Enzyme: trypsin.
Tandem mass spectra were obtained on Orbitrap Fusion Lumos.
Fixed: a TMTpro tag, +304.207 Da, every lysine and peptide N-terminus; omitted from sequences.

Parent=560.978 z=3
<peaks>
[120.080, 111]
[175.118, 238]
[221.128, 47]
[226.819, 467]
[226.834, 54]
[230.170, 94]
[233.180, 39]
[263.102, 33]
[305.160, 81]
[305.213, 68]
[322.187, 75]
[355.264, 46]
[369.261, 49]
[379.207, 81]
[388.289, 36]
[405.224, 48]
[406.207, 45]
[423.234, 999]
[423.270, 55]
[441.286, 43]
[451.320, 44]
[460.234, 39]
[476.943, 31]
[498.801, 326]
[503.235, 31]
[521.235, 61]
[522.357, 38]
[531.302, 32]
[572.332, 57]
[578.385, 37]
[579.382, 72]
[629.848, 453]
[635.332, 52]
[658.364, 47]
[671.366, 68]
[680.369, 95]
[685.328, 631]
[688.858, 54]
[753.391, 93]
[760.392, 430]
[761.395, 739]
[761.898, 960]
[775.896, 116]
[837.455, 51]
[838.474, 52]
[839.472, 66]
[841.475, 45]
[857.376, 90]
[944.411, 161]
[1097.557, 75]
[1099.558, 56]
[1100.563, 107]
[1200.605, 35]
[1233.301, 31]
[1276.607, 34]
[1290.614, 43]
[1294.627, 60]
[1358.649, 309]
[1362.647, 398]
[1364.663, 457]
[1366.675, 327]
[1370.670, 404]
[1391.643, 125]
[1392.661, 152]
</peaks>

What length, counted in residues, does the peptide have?
It has 9 residues.

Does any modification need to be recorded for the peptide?
The answer is no.

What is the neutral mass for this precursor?
Using (m/z − 1.00728) × 3, the mass is 1679.912 Da.

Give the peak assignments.
175.118 [y1+], 322.187 [y2+], 423.234 [y3+], 685.328 [y5+], 857.376 [y7+], 944.411 [y8+], 369.261 [b1++], 441.286 [b3++], 498.801 [b4++], 572.332 [b5++], 629.848 [b6++], 680.369 [b7++], 305.160 [y2-NH3+], 405.224 [y3-H2O+], 406.207 [y3-NH3+], 521.235 [y4-NH3+], 671.366 [b7-H2O++], 120.080 [Imm-F], 305.213 [tag ion]

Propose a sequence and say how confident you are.
KSGDFDTFR (0.99)